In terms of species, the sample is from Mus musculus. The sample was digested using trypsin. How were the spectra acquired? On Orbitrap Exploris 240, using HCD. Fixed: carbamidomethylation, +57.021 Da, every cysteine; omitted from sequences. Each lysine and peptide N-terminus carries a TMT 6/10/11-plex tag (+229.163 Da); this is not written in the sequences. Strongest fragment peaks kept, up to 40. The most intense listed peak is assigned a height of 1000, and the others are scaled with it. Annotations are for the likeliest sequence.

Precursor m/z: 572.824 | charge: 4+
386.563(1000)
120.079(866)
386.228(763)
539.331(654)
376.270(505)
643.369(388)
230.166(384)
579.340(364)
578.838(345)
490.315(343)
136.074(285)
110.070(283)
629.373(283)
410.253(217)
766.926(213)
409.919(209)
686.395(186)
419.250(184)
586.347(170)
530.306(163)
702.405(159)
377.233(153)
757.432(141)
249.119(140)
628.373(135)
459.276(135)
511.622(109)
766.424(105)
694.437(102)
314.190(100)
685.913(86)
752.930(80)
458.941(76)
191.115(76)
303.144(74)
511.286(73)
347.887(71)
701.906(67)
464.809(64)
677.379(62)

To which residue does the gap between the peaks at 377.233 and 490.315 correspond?
Measured gap 113.082 versus residue mass 113.084: a match to leucine or isoleucine (L/I).

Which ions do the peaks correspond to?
{"y1 +K": 376.270, "y2 +Y": 539.331, "y3 +F": 686.395, "y4 +A": 757.432, "b1 +F": 377.233, "b2 +I": 490.315, "b3^2+ +H": 314.190, "b5^3+ +GK": 347.887, "b6^2+ +D": 578.838, "b6^3+": 386.228, "b7^2+ +V": 628.373, "b7^3+": 419.250, "b8^2+ +F": 701.906, "b9^2+ +E": 766.424, "b9^3+": 511.286, "internal-GKD": 530.306, "internal-GKDV": 629.373, "H immonium": 110.070, "F immonium": 120.079, "Y immonium": 136.074, "cleaved tag": 230.166, "b6^3+ isotope": 386.563, "b9^3+ isotope": 511.622, "b6^2+ isotope": 579.340}

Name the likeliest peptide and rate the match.
FIHGKDVFEAFYK (0.99)

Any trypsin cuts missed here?
No cut occurred after K5, so the count is 1.